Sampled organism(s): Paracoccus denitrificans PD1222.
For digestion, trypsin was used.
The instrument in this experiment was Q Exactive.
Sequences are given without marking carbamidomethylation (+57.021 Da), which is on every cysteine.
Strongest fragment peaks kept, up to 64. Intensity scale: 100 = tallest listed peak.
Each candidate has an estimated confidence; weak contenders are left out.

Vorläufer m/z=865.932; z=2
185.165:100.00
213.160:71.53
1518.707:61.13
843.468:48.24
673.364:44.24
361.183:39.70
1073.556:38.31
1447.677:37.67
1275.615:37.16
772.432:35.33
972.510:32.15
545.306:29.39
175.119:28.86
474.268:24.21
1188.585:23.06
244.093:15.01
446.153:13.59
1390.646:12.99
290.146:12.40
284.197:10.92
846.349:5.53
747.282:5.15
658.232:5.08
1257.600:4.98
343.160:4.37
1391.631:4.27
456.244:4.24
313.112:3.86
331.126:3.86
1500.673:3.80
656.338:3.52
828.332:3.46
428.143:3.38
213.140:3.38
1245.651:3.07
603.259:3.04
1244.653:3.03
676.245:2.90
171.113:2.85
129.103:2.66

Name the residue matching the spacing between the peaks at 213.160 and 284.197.
Delta = 71.037; match: alanine (A) (residue mass 71.037).

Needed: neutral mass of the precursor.
First m/z − 1.00728, then × 2: 1729.849 Da.

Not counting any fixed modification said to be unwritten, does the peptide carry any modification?
Nope.

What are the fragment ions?
175.119 → y1
290.146 → y2
361.183 → y3
474.268 → y4
545.306 → y5
673.364 → y6
772.432 → y7
843.468 → y8
972.510 → y9
1073.556 → y10
1188.585 → y11
1275.615 → y12
1390.646 → y13
1447.677 → y14
1518.707 → y15
213.160 → b2
284.197 → b3
456.244 → b5
1257.600 → b13
656.338 → y6-NH3
185.165 → a2
171.113 → int(VA)
244.093 → int(AGD)
331.126 → int(AGDS)
343.160 → int(VAGD)

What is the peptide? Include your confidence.
LVAGDSDTEAVQAIADR, 99%

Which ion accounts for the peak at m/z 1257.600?
m/z 1257.600 is b13: the first 13 residues (LVAGDSDTEAVQA), charge 1+.

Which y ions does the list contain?
y1, y2, y3, y4, y5, y6, y7, y8, y9, y10, y11, y12, y13, y14 and y15.

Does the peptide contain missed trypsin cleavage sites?
Count: 0.